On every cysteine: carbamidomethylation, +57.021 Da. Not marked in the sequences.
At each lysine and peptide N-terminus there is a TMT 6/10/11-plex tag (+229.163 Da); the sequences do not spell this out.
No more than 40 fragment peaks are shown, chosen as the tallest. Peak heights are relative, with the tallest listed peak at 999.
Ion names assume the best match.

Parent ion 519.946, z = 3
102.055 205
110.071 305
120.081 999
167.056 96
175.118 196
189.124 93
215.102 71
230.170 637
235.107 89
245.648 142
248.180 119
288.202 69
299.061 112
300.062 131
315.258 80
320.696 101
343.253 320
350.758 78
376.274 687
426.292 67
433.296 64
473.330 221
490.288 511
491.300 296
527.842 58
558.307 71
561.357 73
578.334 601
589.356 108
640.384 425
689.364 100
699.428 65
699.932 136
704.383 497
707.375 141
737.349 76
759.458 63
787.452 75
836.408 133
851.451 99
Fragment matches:
376.274 → y1+ +K
491.300 → y2+ +D
578.334 → y3+ +S
707.375 → y4+ +E
343.253 → b1+ +L
490.288 → b2+ +M[Oxidation]
589.356 → b3+ +V
704.383 → b4+ +D
851.451 → b5+ +F
689.364 → y4-H2O+
426.292 → b2-CH4SO+
640.384 → b4-CH4SO+
787.452 → b5-CH4SO+
315.258 → a1+
561.357 → a3+
215.102 → VD internal
102.055 → Imm-E
120.081 → Imm-F
230.170 → whole tag
Leading candidate: LM[Oxidation]VDFESDK (prob. 99%)
Bond coverage: 8 of 8
Observed mass: 1556.816 Da

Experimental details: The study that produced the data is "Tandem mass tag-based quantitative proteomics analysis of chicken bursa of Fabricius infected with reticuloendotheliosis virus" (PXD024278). Sample: Gallus gallus. Proteins were cut into peptides with trypsin. Tandem mass spectra were obtained on Q Exactive Plus by means of HCD fragmentation.